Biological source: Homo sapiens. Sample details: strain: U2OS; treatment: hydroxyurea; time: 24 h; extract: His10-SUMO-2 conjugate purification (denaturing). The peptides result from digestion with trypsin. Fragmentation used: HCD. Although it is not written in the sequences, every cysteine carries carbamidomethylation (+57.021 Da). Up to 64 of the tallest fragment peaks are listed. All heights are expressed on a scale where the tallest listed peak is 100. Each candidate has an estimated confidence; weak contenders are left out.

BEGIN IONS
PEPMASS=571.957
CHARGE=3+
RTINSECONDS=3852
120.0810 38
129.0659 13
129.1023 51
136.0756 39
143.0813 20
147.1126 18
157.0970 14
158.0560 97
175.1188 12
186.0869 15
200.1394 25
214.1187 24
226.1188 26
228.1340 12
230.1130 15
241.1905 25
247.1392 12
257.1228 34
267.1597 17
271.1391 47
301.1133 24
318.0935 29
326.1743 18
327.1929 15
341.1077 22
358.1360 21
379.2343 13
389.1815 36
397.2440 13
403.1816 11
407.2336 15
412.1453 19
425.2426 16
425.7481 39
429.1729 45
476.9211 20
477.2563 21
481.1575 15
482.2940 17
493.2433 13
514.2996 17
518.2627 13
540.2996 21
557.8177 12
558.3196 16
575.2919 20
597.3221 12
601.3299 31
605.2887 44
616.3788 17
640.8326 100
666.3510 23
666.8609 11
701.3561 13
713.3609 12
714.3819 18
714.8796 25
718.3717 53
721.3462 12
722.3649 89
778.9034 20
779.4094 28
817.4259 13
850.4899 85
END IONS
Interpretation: [Carbamyl]-NLYSDDIPHALREK 99%
Molecular formula: C74H116N22O25
Bonds covered: 8 of 13
Protein's organism: Homo sapiens
Neutral mass: 1712.849 Da
Annotated peaks: 129.1023 y1-H2O; 136.0756 imm. Y; 147.1126 y1; 158.0560 b1; 271.1391 b2; 318.0935 int SDD; 425.7481 y7 2+; 481.1575 int YSDD; 482.2940 y8 2+; 597.3221 y10 2+; 616.3788 y5; 640.8326 y11 2+; 713.3609 y12-H2O 2+; 722.3649 y12 2+; 778.9034 y13 2+; 779.4094 y13 2+ isotope; 850.4899 y7